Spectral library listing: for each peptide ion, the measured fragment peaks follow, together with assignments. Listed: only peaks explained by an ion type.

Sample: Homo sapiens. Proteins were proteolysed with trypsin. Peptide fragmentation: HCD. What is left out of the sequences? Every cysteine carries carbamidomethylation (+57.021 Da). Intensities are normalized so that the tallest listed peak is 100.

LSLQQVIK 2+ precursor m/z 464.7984
129.1035/20.5 (y1-H2O)
130.0871/9.7 (y1-NH3)
147.1139/29.2 (y1)
173.1293/40.7 (a2)
201.1246/33.0 (b2)
260.1983/7.5 (y2)
359.2655/9.8 (y3)
370.2118/10.0 (int LQQ)
457.2422/8.6 (int SLQQ)
469.2769/7.9 (int LQQV)
487.3261/18.0 (y4)
598.3604/23.9 (y5-NH3)
615.3875/31.3 (y5)
728.4661/58.9 (y6)
815.5044/100.0 (y7)
Estimated confidence: 0.99

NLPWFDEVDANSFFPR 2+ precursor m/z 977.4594
120.0807/63.1 (Imm-F)
159.0913/22.8 (Imm-W)
175.1186/37.1 (y1)
183.1486/8.3 (int LP-CO)
200.1391/51.3 (a2)
211.1454/8.0 (int LP)
228.1334/16.9 (b2)
256.1443/50.6 (int PW-CO)
272.1713/29.6 (y2)
284.1397/100.0 (int PW)
325.1861/22.0 (b3)
419.2378/16.4 (y3)
431.2066/14.6 (int PWF)
546.2336/19.1 (int PWFD)
566.3042/6.2 (y4)
653.3369/13.2 (y5)
675.2761/7.9 (int PWFDE)
767.3848/12.2 (y6)
838.4216/37.4 (y7)
855.3747/6.1 (y14-NH3++)
863.8903/7.3 (y14++)
864.3923/14.7 (y14++ 13C)
953.4465/33.5 (y8)
1052.5159/23.5 (y9)
1181.5404/18.2 (y10)
1296.5742/47.1 (y11)
1443.6570/58.4 (y12)
1726.7684/5.8 (y14)
Estimated confidence: 0.99

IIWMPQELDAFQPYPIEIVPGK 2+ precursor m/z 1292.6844
120.0806/12.5 (Imm-F)
129.1021/6.3 (y1-H2O)
130.0863/5.5 (y1-NH3)
136.0755/4.6 (Imm-Y)
147.1124/14.9 (y1)
159.0914/68.4 (Imm-W)
169.1341/4.3 (int VP-CO)
197.1268/3.0 (int VP)
199.1803/3.7 (a2)
204.1337/16.7 (y2)
226.1183/18.7 (int PQ)
227.1748/25.9 (b2)
283.1778/2.9 (y3-H2O)
301.1867/100.0 (y3)
340.1869/11.1 (int PIE)
355.1615/19.4 (int PQE)
382.2457/3.6 (y4-H2O)
400.2555/19.6 (y4)
413.2544/56.7 (b3)
453.2680/8.8 (int PIEI)
468.2406/6.0 (int PQEL)
513.3380/4.2 (y5)
544.2948/3.9 (b4)
552.3372/13.4 (int PIEIV)
583.2715/23.6 (int PQELD)
600.2972/5.5 (int PYPIE)
642.3785/5.0 (y6)
852.5145/10.2 (y8)
1112.6383/20.6 (y10)
Estimated confidence: 0.99

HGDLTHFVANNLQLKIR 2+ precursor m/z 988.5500
110.0726/14.1 (Imm-H)
175.1198/21.2 (y1)
195.0890/8.9 (b2)
310.1151/39.1 (b3)
395.2031/10.0 (a4)
416.2978/10.1 (y3)
423.2002/16.0 (b4)
506.2376/42.5 (b5-H2O)
524.2503/33.5 (b5)
661.3071/34.8 (b6)
808.3769/41.4 (b7)
833.9990/11.9 (y14++)
907.4511/17.2 (b8)
920.0266/17.6 (y16++)
979.5388/34.5 (precursor-H2O++)
980.0419/100.0 (precursor-NH3++)
998.6242/13.6 (y8)
1069.6504/74.6 (y9)
1168.7158/68.1 (y10)
1315.7924/88.0 (y11)
1452.8484/51.6 (y12)
1553.8933/19.9 (y13)
Estimated confidence: 0.99